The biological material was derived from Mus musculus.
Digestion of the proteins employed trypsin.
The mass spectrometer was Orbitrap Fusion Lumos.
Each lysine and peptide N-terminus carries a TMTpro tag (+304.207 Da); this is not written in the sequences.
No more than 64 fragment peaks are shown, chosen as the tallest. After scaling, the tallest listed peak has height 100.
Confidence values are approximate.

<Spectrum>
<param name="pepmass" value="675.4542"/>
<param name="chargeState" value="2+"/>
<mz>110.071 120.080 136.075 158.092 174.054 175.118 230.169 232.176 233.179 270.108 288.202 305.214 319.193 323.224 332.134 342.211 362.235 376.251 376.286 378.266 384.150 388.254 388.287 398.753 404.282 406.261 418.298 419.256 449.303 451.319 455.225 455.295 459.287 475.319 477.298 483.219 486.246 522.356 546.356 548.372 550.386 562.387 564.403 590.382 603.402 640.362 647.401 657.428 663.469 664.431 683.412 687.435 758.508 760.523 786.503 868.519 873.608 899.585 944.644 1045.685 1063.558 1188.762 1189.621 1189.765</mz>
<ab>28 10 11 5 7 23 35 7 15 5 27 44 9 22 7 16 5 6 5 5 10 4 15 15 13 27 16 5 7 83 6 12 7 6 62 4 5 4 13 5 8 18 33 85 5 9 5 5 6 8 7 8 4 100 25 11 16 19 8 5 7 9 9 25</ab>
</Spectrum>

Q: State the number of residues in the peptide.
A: Number of residues: 7.

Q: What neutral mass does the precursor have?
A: 1348.894 Da; that is (m/z − 1.00728) times 2.

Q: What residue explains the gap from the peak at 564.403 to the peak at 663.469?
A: Spacing 99.066 -> valine (V), residue mass 99.068.

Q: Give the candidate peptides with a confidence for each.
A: TALPVIK (firm)

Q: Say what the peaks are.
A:
m/z 305.21: tag ion
m/z 378.27: a1
m/z 406.26: b1
m/z 449.30: a2
m/z 451.32: y1
m/z 459.29: b2-H2O
m/z 477.30: b2
m/z 562.39: a3
m/z 564.40: y2
m/z 590.38: b3
m/z 663.47: y3
m/z 687.44: b4
m/z 758.51: a5
m/z 760.52: y4
m/z 786.50: b5
m/z 873.61: y5
m/z 899.59: b6
m/z 944.64: y6

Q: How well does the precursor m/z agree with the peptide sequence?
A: The theoretical m/z is 675.4542, which gives an error of -0.1 ppm.